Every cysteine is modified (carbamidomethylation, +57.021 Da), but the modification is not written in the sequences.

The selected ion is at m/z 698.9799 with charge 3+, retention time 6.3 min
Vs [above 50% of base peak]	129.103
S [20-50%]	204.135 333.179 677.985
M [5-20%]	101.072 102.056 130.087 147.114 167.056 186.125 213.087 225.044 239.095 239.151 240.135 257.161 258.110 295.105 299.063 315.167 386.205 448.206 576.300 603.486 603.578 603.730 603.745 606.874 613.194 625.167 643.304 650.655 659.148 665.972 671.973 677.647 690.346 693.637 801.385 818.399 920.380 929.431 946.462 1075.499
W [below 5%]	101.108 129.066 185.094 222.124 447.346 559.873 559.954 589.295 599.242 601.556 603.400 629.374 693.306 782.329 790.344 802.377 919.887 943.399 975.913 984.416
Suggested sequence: KQEEQM(ox)ETEQQNKDEGK - confident
Chemical formula: C82H135N25O37S
Matched intensity: 68%
Cleavages seen: 13 of 16
Species: Homo sapiens
Neutral mass: 2093.918 Da
Residues whose order the peaks leave open: K1-Q2, E4-Q5, E7-T8
What each peak is: 147.11 [y1]; 204.14 [y2]; 333.18 [y3]; 448.21 [y4]; 576.30 [y5]; 690.35 [y6]; 818.40 [y7]; 946.46 [y8]; 1075.50 [y9]; 919.89 [y15++]; 257.16 [b2]; 386.21 [b3]; 643.30 [b5]; 790.34 [b6]; 129.10 [y1-H2O]; 130.09 [y1-NH3]; 186.13 [y2-H2O]; 315.17 [y3-H2O]; 801.39 [y7-NH3]; 929.43 [y8-NH3]; 782.33 [y13-NH3++]; 239.15 [b2-H2O]; 240.14 [b2-NH3]; 185.09 [b3-NH3++]; 101.11 [a1]; 677.65 [precursor-CH4SO+++]; 693.31 [precursor-NH3+++]; 101.07 [Q immonium]; 102.06 [E immonium]; 677.99 [precursor-CH4SO+++ iso1]; 693.64 [precursor-NH3+++ iso1]

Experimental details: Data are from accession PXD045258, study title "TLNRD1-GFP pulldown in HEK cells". The sample originates from Homo sapiens. Recorded for this sample: strain: HEK293T; material: cell lysate; genotype: transient expression of GFP; treatment: GFP bait (control); medium: DMEM with 10% fetal bovine serum; extract: GFP-Trap pulldown. Cleaved with trypsin. Precursors were fragmented using HCD; instrument: Orbitrap Fusion Lumos.